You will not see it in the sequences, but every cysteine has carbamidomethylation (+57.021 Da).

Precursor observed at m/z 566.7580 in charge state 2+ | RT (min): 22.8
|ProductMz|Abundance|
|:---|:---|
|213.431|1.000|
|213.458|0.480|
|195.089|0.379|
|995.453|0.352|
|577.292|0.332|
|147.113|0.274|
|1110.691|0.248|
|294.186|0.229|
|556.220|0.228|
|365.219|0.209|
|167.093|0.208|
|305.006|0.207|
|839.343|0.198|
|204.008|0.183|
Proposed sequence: HGMTEPDAFK
Assignment confidence: 99%
Molecular formula: C49H73N13O16S | Theoretical neutral mass: 1131.5019 Da | Error: -0.4 ppm | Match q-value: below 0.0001 | From protein: Transcriptional regulatory protein PdtaR (pdtaR, P9WGM3) | Species: Mycobacterium tuberculosis | Measured neutral mass: 1131.501 Da | Stretches of unproven order: M3-E5, P6-D7
Matched peaks: 147.113 is y1; 167.093 is a2; 195.089 is b2; 294.186 is y2; 365.219 is y3; 556.220 is b5; 577.292 is y5; 839.343 is b8; 995.453 is y9

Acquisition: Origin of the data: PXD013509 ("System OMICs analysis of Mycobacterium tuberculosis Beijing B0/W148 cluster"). Species of origin: Mycobacterium tuberculosis. The sample: material: cells; medium: Middlebrook 7H9 with OADC; extract: whole-cell lysate, in-gel trypsin digest. Proteins were proteolysed with trypsin. The instrument used was Q Exactive.